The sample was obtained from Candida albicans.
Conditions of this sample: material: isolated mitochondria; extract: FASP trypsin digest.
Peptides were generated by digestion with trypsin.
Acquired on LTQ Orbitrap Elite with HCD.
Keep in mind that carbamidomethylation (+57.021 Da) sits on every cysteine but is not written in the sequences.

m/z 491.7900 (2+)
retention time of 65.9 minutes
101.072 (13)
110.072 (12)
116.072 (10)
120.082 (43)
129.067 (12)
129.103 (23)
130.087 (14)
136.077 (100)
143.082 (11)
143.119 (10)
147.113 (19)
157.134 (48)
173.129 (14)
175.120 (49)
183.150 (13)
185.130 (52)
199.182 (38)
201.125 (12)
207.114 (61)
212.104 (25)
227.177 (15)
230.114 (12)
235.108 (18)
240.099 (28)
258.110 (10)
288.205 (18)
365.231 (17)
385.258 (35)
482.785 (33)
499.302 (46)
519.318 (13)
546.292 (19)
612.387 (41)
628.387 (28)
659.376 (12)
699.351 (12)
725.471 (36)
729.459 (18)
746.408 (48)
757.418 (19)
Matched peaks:
mz,ion
101.072,a1
175.120,y1
230.114,a2
240.099,b2-H2O
258.110,b2
288.205,y2
385.258,y3
482.785,precursor-H2O 2+
499.302,y4
612.387,y5
725.471,y6
ID: QEIINPLR
Certainty: 0.99
Modifications: none
Chemical formula: C43H75N13O13
Calculated mass: 981.5607 Da
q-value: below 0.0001
Protein: MHD domain-containing protein (CAALFM_C400420CA, A0A1D8PL12)
Protein positions: 105-112
Taxon: Candida albicans